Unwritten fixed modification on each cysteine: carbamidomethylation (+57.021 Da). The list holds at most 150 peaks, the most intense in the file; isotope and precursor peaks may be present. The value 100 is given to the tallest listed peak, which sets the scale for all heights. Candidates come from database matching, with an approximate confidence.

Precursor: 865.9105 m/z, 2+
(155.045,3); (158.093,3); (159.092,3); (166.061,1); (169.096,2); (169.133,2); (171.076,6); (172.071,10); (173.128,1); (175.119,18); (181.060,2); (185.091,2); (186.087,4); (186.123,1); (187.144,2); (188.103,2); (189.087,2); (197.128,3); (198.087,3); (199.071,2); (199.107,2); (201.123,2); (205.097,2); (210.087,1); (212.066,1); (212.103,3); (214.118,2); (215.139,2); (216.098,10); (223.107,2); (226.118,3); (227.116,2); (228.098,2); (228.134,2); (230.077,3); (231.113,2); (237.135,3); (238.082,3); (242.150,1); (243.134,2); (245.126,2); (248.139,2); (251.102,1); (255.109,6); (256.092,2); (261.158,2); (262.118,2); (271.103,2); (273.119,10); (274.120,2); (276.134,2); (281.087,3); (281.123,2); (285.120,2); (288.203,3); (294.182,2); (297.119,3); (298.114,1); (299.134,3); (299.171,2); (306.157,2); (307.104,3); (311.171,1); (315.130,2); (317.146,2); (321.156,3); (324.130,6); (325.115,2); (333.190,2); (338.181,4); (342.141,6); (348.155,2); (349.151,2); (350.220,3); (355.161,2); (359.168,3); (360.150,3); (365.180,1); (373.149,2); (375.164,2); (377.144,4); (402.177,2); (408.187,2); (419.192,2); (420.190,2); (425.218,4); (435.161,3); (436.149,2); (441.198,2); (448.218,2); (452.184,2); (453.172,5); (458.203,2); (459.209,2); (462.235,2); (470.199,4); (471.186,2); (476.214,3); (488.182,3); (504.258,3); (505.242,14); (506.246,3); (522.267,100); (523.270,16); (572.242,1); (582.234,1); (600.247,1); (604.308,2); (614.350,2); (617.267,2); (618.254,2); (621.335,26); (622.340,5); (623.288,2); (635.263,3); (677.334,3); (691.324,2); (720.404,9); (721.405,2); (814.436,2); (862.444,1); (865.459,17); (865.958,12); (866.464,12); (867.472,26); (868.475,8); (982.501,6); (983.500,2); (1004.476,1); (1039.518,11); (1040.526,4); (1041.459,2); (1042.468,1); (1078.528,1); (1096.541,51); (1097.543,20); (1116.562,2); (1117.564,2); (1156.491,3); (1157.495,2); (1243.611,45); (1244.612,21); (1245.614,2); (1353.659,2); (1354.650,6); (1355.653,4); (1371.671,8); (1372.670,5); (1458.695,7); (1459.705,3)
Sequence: GNTSQFGGDFVVPSYR
Certainty: 0.99
Monoisotopic mass: 1729.8060 Da
Mass error: +0.3 ppm
Measured neutral mass: 1729.806 Da
Ion assignments:
175.119 → y1+
338.181 → y2+
425.218 → y3+
522.267 → y4+
621.335 → y5+
720.404 → y6+
982.501 → y8+
1039.518 → y9+
1096.541 → y10+
1243.611 → y11+
1371.671 → y12+
1458.695 → y13+
172.071 → b2+
273.119 → b3+
360.150 → b4+
158.093 → y1-NH3+
321.156 → y2-NH3+
408.187 → y3-NH3+
504.258 → y4-H2O+
505.242 → y4-NH3+
604.308 → y5-NH3+
1078.528 → y10-H2O+
1353.659 → y12-H2O+
1354.650 → y12-NH3+
677.334 → y12-H2O++
155.045 → b2-NH3+
255.109 → b3-H2O+
256.092 → b3-NH3+
342.141 → b4-H2O+
470.199 → b5-H2O+
471.186 → b5-NH3+
617.267 → b6-H2O+
618.254 → b6-NH3+
245.126 → a3+
169.133 → int. VP-CO
171.076 → int. TS-H2O
185.091 → int. PS
188.103 → int. NT-CO
189.087 → int. TS
197.128 → int. VP
198.087 → int. NT-H2O
205.097 → int. FG
216.098 → int. NT
223.107 → int. SY-CO
230.077 → int. GGD
248.139 → int. QF-CO
251.102 → int. SY
262.118 → int. FGG
276.134 → int. QF
299.134 → int. TSQ-H2O
317.146 → int. TSQ
348.155 → int. PSY
377.144 → int. FGGD
419.192 → int. GDFV
420.190 → int. SQFG
274.120 → b3+ 13C
506.246 → y4-NH3+ 13C
523.270 → y4+ 13C
622.340 → y5+ 13C
721.405 → y6+ 13C
983.500 → y8+ 13C
1040.526 → y9+ 13C
1097.543 → y10+ 13C
1244.612 → y11+ 13C
1245.614 → y11+ 13C2
1355.653 → y12-NH3+ 13C
1372.670 → y12+ 13C
1459.705 → y13+ 13C

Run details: Survey of bacterial extracellular vesicles (BEVs) in surface waters along a South Pacific Ocean transect, comparing BEV protein cargo with the cellular metaproteome across oceanic provinces (upwelling, transition, gyre, western region). The sample: organism: marine metagenome; setting: surface seawater, about 6 m depth, South Pacific Ocean. Proteolysis was carried out with trypsin. Spectra were acquired by HCD fragmentation; the instrument was Q Exactive HF.